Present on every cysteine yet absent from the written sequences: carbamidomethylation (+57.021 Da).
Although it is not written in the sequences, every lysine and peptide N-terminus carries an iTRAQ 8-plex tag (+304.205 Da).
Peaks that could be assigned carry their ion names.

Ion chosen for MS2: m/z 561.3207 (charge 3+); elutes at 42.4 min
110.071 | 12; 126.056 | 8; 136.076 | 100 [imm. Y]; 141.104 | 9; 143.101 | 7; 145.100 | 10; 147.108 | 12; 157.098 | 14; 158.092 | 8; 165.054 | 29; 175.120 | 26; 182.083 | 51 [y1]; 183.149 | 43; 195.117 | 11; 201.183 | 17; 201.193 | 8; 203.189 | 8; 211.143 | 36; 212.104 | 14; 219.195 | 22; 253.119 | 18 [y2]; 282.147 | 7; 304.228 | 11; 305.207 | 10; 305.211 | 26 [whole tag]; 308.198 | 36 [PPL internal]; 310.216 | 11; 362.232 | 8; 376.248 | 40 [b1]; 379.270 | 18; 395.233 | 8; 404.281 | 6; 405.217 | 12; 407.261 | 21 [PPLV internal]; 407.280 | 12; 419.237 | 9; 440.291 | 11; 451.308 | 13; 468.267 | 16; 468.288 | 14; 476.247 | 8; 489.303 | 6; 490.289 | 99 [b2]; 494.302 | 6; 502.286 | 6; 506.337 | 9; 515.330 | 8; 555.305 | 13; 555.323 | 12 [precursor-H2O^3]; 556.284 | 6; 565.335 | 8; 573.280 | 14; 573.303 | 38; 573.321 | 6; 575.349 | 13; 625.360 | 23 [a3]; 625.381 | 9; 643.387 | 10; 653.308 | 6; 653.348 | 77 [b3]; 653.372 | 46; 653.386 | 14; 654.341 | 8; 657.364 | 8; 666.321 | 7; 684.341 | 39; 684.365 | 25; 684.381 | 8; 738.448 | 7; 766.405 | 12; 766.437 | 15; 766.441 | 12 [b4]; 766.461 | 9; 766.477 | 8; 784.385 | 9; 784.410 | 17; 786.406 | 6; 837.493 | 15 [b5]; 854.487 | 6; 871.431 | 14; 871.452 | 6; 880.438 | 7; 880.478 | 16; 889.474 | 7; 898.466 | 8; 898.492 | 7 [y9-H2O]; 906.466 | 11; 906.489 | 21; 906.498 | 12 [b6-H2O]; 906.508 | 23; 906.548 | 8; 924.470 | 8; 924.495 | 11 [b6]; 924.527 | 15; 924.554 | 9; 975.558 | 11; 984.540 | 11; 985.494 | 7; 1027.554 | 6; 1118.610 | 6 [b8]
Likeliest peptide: ANYLASPPLVVAY
Confidence: 99%
Mods: only the fixed ones
Molecular formula: C73[13C]7H124N17[15N]O21
Monoisotopic mass: 1680.9394 Da
Share of listed intensity explained: 35%
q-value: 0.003
Neutral mass: 1680.940 Da
Termini: one end was not made by the enzyme

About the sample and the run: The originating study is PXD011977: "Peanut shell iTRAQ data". The material is from Arachis hypogaea. The sample: run type: fraction series; material: shell; extract: high-pH reversed-phase peptide fraction; itraq channels: mixed treatment conditions. The digesting enzyme was trypsin. Acquisition was done on TripleTOF 5600.